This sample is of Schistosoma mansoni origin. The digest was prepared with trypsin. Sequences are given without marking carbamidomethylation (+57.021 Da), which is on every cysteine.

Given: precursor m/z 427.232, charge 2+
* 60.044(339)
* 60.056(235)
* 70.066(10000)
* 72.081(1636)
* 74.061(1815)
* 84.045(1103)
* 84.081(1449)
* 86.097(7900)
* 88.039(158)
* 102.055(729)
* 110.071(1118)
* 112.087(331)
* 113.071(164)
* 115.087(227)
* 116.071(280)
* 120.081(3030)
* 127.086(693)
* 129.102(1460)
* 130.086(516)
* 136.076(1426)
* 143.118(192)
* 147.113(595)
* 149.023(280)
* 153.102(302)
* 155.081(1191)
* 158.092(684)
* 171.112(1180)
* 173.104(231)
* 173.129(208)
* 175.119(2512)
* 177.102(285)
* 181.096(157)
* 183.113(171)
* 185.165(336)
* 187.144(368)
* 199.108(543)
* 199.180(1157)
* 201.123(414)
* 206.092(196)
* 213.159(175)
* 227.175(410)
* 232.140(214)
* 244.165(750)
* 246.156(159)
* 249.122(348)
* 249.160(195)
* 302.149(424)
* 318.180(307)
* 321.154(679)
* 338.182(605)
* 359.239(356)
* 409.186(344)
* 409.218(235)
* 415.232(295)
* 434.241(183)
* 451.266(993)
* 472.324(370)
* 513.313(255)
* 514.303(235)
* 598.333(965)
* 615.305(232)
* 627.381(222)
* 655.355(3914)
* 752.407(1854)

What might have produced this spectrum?
1) TPGFLYR | 99%

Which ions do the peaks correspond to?
imm. P: 70.066
a1: 74.061
imm. L/I: 86.097
imm. R-NH3: 112.087
imm. F: 120.081
PG-CO internal: 127.086
imm. Y: 136.076
PG internal: 155.081
y1-NH3: 158.092
a2: 171.112
y1: 175.119
b2-H2O: 181.096
b2: 199.108
PGF internal: 302.149
GFL internal: 318.180
y2-NH3: 321.154
y2: 338.182
PGFL internal: 415.232
y3-NH3: 434.241
y3: 451.266
y4: 598.333
y5: 655.355
y6: 752.407